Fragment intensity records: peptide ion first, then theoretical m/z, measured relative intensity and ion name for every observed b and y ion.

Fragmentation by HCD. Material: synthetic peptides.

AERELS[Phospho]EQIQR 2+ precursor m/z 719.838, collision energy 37
m_z:175.119; ab:100; label:y1
m_z:544.320; ab:54; label:y4
m_z:357.188; ab:42; label:b3
m_z:673.363; ab:36; label:y5
m_z:486.231; ab:31; label:b4
m_z:201.087; ab:27; label:b2
m_z:303.178; ab:27; label:y2
m_z:416.262; ab:23; label:y3
m_z:599.315; ab:18; label:b5

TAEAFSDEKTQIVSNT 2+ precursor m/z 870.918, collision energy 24
m_z:490.222; ab:100; label:b9^2
m_z:1420.695; ab:92; label:b13
m_z:1321.627; ab:74; label:b12
m_z:321.140; ab:64; label:y3
m_z:661.317; ab:63; label:b12^2
m_z:1221.596; ab:56; label:y11
m_z:1208.543; ab:46; label:b11
m_z:604.775; ab:45; label:b11^2
m_z:373.172; ab:44; label:b4
m_z:420.209; ab:41; label:y4
m_z:1368.664; ab:35; label:y12
m_z:520.240; ab:32; label:b5
m_z:234.108; ab:31; label:y2
m_z:302.135; ab:30; label:b3
m_z:710.851; ab:29; label:b13^2
m_z:754.367; ab:22; label:b14^2
m_z:173.092; ab:21; label:b2
m_z:1439.701; ab:19; label:y13
m_z:1507.728; ab:16; label:b14
m_z:851.342; ab:13; label:b8

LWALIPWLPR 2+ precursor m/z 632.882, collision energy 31
m_z:668.388; ab:100; label:y5
m_z:965.593; ab:58; label:y8
m_z:371.208; ab:39; label:b3
m_z:300.171; ab:24; label:b2
m_z:781.472; ab:21; label:y6
m_z:894.556; ab:21; label:y7
m_z:272.172; ab:19; label:y2
m_z:484.292; ab:17; label:b4
m_z:334.698; ab:4; label:y5^2
m_z:597.376; ab:4; label:b5
m_z:175.119; ab:2; label:y1
m_z:385.256; ab:2; label:y3
m_z:571.335; ab:2; label:y4
m_z:1151.672; ab:2; label:y9

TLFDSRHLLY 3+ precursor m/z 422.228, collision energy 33
m_z:182.081; ab:100; label:y1
m_z:903.468; ab:57; label:y7
m_z:215.139; ab:49; label:b2
m_z:857.426; ab:49; label:b7
m_z:788.441; ab:41; label:y6
m_z:295.165; ab:38; label:y2
m_z:525.772; ab:21; label:y8^2
m_z:429.217; ab:19; label:b7^2
m_z:720.367; ab:15; label:b6
m_z:1050.537; ab:13; label:y8
m_z:394.724; ab:12; label:y6^2
m_z:582.314; ab:10; label:y9^2
m_z:485.759; ab:4; label:b8^2

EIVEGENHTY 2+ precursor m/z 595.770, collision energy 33
m_z:720.295; ab:100; label:y6
m_z:243.134; ab:99; label:b2
m_z:948.406; ab:91; label:y8
m_z:849.337; ab:87; label:y7
m_z:420.188; ab:36; label:y3
m_z:534.231; ab:30; label:y4
m_z:182.081; ab:13; label:y1
m_z:663.273; ab:10; label:y5

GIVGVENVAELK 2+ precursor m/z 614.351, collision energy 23
m_z:529.298; ab:100; label:y10^2
m_z:958.520; ab:65; label:y9
m_z:802.430; ab:41; label:y7
m_z:171.113; ab:24; label:b2
m_z:270.181; ab:24; label:b3
m_z:327.203; ab:19; label:b4
m_z:1057.589; ab:16; label:y10
m_z:426.271; ab:15; label:b5
m_z:901.499; ab:13; label:y8
m_z:673.388; ab:11; label:y6
m_z:260.197; ab:10; label:y2
m_z:460.277; ab:10; label:y4
m_z:389.239; ab:8; label:y3
m_z:147.113; ab:6; label:y1
m_z:451.253; ab:4; label:y8^2
m_z:555.314; ab:3; label:b6
m_z:559.345; ab:3; label:y5
m_z:768.425; ab:2; label:b8
m_z:839.462; ab:2; label:b9
m_z:968.505; ab:2; label:b10
m_z:479.764; ab:1; label:y9^2
m_z:669.357; ab:1; label:b7
m_z:1081.589; ab:1; label:b11

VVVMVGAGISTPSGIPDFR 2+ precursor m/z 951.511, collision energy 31
m_z:322.187; ab:100; label:y2
m_z:1076.537; ab:89; label:y10
m_z:888.457; ab:78; label:y8
m_z:1374.701; ab:75; label:y14
m_z:534.267; ab:74; label:y4
m_z:298.213; ab:68; label:b3
m_z:429.253; ab:55; label:b4
m_z:1246.643; ab:55; label:y12
m_z:199.144; ab:44; label:b2
m_z:989.505; ab:29; label:y9
m_z:713.401; ab:21; label:b8
m_z:1317.680; ab:21; label:y13
m_z:1189.621; ab:19; label:y11
m_z:1473.770; ab:18; label:y15
m_z:528.321; ab:12; label:b5
m_z:826.486; ab:10; label:b9
m_z:175.119; ab:9; label:y1
m_z:656.380; ab:8; label:b7
m_z:585.343; ab:7; label:b6
m_z:704.373; ab:5; label:y6
m_z:1604.810; ab:5; label:y16
m_z:437.214; ab:2; label:y3
m_z:791.405; ab:2; label:y7
m_z:913.518; ab:2; label:b10

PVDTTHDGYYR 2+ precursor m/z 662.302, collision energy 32
m_z:1127.475; ab:100; label:y9
m_z:558.267; ab:71; label:y4
m_z:810.353; ab:63; label:y6
m_z:564.241; ab:49; label:y9^2
m_z:911.401; ab:42; label:y7
m_z:1012.448; ab:42; label:y8
m_z:312.155; ab:40; label:b3
m_z:673.294; ab:38; label:y5
m_z:613.775; ab:37; label:y10^2
m_z:197.128; ab:26; label:b2
m_z:1226.544; ab:24; label:y10
m_z:405.680; ab:23; label:y6^2
m_z:506.728; ab:15; label:y8^2
m_z:175.119; ab:14; label:y1
m_z:413.203; ab:9; label:b4
m_z:456.204; ab:9; label:y7^2
m_z:766.337; ab:8; label:b7
m_z:338.182; ab:3; label:y2
m_z:501.246; ab:2; label:y3
m_z:514.251; ab:2; label:b5
m_z:337.151; ab:1; label:y5^2

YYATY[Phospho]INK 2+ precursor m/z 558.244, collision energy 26
m_z:789.354; ab:100; label:y6
m_z:327.134; ab:24; label:b2
m_z:718.317; ab:23; label:y5
m_z:952.418; ab:16; label:y7
m_z:617.269; ab:6; label:y4
m_z:398.171; ab:5; label:b3
m_z:147.113; ab:4; label:y1
m_z:261.156; ab:4; label:y2
m_z:476.712; ab:4; label:y7^2
m_z:374.240; ab:3; label:y3
m_z:395.181; ab:1; label:y6^2
m_z:742.248; ab:1; label:b5

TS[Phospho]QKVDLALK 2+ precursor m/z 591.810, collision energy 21
m_z:444.318; ab:100; label:y4
m_z:457.787; ab:78; label:y8^2
m_z:658.413; ab:65; label:y6
m_z:147.113; ab:56; label:y1
m_z:541.286; ab:30; label:y9^2
m_z:559.345; ab:30; label:y5
m_z:260.197; ab:24; label:y2
m_z:739.302; ab:22; label:b6
m_z:786.508; ab:21; label:y7
m_z:1036.507; ab:19; label:b9
m_z:331.234; ab:12; label:y3
m_z:914.567; ab:11; label:y8
m_z:923.423; ab:10; label:b8
m_z:518.757; ab:9; label:b9^2
m_z:269.053; ab:8; label:b2

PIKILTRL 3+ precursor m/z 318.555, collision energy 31
m_z:389.251; ab:100; label:y3
m_z:502.335; ab:77; label:y4
m_z:615.419; ab:57; label:y5
m_z:211.144; ab:15; label:b2
m_z:743.514; ab:12; label:y6
m_z:288.203; ab:7; label:y2
m_z:339.239; ab:7; label:b3
m_z:452.323; ab:5; label:b4
m_z:170.123; ab:4; label:b3^2
m_z:132.102; ab:2; label:y1